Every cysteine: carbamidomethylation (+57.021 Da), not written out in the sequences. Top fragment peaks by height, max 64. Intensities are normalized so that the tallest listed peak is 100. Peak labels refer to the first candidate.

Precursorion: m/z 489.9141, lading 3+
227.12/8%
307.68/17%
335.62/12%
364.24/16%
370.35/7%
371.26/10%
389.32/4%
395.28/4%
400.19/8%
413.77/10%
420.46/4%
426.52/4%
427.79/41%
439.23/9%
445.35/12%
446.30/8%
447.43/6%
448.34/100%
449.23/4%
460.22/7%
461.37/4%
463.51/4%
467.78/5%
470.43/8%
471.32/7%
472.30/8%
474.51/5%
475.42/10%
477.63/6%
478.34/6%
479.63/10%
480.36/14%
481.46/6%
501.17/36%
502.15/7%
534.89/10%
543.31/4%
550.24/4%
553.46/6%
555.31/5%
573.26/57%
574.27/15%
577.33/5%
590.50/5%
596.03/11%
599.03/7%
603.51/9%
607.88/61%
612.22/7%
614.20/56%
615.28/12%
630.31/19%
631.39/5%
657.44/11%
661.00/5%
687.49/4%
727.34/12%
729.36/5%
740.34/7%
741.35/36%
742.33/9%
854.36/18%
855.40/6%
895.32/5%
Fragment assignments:
501.17	y4
614.20	y5
307.68	y5^2+
727.34	y6
364.24	y6^2+
448.34	y8^2+
460.22	b4
573.26	b5
335.62	b6^2+
741.35	b7
371.26	b7^2+
854.36	b8
427.79	b8^2+
534.89	b10^2+
603.51	b11^2+
661.00	b12^2+
439.23	y8-H2O^2+
227.12	b2-NH3
475.42	b9-H2O^2+
502.15	y4 iso1
574.27	b5 iso1
615.28	y5 iso1
742.33	b7 iso1
855.40	b8 iso1
Sequence: KDDTIPAIITHDE
Probability correct: 50%
Competing matches: KDDTIPALITHDE, 50%
Neutral mass: 1466.720 Da

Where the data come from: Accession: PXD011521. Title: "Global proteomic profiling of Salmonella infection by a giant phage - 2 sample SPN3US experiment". The proteins underwent trypsin digestion. Spectra from LTQ Orbitrap Velos. Low-resolution MS/MS; allow 0.5 m/z on fragment masses.